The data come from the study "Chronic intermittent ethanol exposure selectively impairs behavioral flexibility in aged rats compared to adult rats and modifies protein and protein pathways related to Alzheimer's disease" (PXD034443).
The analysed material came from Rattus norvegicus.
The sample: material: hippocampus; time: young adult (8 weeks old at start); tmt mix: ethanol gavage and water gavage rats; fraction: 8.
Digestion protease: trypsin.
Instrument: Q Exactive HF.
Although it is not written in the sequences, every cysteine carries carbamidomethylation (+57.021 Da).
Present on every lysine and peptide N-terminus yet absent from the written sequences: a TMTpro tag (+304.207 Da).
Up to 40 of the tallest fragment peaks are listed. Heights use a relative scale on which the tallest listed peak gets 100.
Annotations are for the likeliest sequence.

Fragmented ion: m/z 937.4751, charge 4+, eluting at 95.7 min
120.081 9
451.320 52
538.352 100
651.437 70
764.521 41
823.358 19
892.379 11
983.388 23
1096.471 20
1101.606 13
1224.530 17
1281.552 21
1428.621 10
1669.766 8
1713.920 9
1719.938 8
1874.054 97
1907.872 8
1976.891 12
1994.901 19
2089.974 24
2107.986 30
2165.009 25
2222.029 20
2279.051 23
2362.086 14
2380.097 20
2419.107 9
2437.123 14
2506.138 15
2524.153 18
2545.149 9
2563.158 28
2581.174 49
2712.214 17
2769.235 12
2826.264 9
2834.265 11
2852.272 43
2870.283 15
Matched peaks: 451.320 -> y1 +K; 538.352 -> y2 +S; 651.437 -> y3 +I; 764.521 -> y4 +L; 823.358 -> b4; 983.388 -> b5 +C; 1096.471 -> b6 +L; 1224.530 -> b7 +Q; 1281.552 -> b8 +G; 1428.621 -> b9 +F; 1669.766 -> b11 +QL; 1907.872 -> b13 +TH; 1994.901 -> b14 +S; 2107.986 -> b15 +L; 2165.009 -> b16 +G; 2222.029 -> b17 +G; 2279.051 -> b18 +G; 2380.097 -> b19 +T; 2437.123 -> b20 +G; 2524.153 -> b21 +S; 2581.174 -> b22 +G; 2712.214 -> b23 +M; 2769.235 -> b24 +G; 2870.283 -> b25 +T; 1976.891 -> b14-18; 2089.974 -> b15-18; 2362.086 -> b19-18; 2419.107 -> b20-18; 2506.138 -> b21-18; 2563.158 -> b22-18; 2852.272 -> b25-18; 120.081 -> immonium F
Proposed sequence: ENCDCLQGFQLTHSLGGGTGSGMGTLLISK
ID confidence: 99%
Mods: only the fixed ones | Molecular formula: C146[13C]14H262N40[15N]4O52S3 | Mass error: -0.3 ppm | Intensity explained: 83% | Bonds covered: 24 of 29 | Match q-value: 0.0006 | From protein: Tubulin beta-3 chain (Tubb3, Q4QRB4) | Neutral mass: 3745.871 Da | Specificity: one end was not made by the enzyme | Residues the ladder does not order: E1-D4, Q10-L11, T12-H13